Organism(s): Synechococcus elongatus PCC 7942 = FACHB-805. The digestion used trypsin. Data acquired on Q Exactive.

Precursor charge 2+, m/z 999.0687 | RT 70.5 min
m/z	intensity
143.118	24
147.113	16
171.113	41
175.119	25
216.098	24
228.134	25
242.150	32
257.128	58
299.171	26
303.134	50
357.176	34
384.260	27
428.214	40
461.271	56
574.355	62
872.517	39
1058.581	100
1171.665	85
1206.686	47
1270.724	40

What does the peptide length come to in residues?
A total of 20 residues.

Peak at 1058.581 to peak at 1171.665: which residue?
The distance between the peaks is 113.084, which fits the residue mass of leucine or isoleucine (L/I), 113.084.

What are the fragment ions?
y1 at 147.11; y4 at 461.27; y5 at 574.36; y8 at 872.52; y10 at 1058.58; y11 at 1171.67; y12 at 1270.72; b2 at 171.11; b3 at 242.15; b4 at 299.17; a2 at 143.12; internal SQ at 216.10; internal QV at 228.13; internal AGLD at 357.18; internal EGQI at 428.21

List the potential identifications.
VAAGLDSLVLGEGQILSQVK
How sure: 0.99
Also possible: none